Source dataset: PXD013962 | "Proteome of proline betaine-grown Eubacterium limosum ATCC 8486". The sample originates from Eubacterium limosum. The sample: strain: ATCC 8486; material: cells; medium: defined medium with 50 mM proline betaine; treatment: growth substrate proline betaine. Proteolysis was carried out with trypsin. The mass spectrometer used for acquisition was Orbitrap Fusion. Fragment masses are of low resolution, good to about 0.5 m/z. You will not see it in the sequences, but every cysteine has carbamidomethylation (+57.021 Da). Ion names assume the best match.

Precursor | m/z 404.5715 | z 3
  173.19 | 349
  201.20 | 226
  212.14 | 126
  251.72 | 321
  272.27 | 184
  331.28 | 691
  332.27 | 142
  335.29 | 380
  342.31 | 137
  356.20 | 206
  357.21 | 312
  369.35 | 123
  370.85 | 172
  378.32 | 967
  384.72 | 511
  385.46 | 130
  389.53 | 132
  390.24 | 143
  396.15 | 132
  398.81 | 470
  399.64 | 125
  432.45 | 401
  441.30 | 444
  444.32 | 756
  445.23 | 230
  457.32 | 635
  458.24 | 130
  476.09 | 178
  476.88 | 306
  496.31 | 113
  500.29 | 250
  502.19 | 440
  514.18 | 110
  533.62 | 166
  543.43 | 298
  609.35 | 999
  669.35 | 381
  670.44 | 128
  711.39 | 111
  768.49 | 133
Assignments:
331.28 → y3 +AIK
444.32 → y4 +L
543.43 → y5 +V
272.27 → y5++
378.32 → y7++ +PD
342.31 → b4
457.32 → b5 +D
669.35 → b7 +PD
335.29 → b7++
768.49 → b8 +V
384.72 → b8++
441.30 → b9++ +L
476.88 → b10++ +A
369.35 → y7-H2O++
432.45 → b9-H2O++
533.62 → b11++ or y11-H2O++
398.81 → precursor-H2O+++
445.23 → y4 isotope
458.24 → b5 isotope
670.44 → b7 isotope
Possible peptides:
- KAAADPDVLAIK [99%]
Chemical formula: C54H94N14O17; Explained intensity: 61%; Backbone bonds with an ion: 6 of 11; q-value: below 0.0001